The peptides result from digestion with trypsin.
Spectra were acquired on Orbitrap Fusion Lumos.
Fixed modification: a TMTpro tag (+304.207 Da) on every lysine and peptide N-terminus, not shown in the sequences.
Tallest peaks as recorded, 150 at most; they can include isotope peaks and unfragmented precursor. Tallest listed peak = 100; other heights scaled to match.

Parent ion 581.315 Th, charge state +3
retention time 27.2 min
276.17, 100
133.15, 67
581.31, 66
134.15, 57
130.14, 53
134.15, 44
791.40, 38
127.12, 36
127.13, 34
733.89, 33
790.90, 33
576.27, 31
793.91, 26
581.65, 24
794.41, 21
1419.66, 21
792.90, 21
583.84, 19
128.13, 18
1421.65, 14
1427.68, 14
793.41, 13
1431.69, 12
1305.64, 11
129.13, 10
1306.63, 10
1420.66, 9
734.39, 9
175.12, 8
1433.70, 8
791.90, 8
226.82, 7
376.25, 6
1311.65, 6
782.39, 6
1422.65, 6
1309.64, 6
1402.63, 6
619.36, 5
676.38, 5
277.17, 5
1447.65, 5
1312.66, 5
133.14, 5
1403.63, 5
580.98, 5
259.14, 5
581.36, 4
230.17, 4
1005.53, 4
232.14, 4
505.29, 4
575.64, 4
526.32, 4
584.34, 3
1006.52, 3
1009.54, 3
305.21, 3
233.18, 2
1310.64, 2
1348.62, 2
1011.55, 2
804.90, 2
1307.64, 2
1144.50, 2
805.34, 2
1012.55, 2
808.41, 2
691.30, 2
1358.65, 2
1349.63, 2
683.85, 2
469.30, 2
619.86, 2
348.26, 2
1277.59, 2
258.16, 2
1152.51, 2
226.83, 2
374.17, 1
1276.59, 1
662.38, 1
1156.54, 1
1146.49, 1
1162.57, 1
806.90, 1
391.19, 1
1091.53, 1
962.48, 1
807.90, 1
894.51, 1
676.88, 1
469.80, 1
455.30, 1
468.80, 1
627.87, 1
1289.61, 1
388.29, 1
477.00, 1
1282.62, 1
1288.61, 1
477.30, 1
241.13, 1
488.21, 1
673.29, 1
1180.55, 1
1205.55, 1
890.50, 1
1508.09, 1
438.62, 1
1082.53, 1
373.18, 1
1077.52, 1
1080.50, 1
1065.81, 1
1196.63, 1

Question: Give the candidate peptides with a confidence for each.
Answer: {"AEKNDANDTR": "secure"}

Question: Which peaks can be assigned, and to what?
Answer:
127.12,reporter
127.13,reporter
128.13,reporter
129.13,reporter
130.14,reporter
133.14,reporter
133.15,reporter
134.15,reporter
134.15,reporter
175.12,y1
258.16,y2-18
259.14,y2-17
276.17,y2
277.17,y2 isotope
305.21,cleaved tag
348.26,a1
373.18,y3-18
374.17,y3-17
376.25,b1
391.19,y3
469.30,b3^2
469.80,b3^2 isotope
477.30,a2
488.21,y4-17
505.29,b2
526.32,b4^2
575.64,precursor-17^3
576.27,y5
581.31,precursor^3
581.65,precursor^3 isotope
583.84,b5^2
584.34,b5^2 isotope
619.36,b6^2
619.86,b6^2 isotope
662.38,int KND
673.29,y6-18
676.38,b7^2
676.88,b7^2 isotope
683.85,y9^2
691.30,y6
733.89,b8^2
734.39,b8^2 isotope
805.34,y7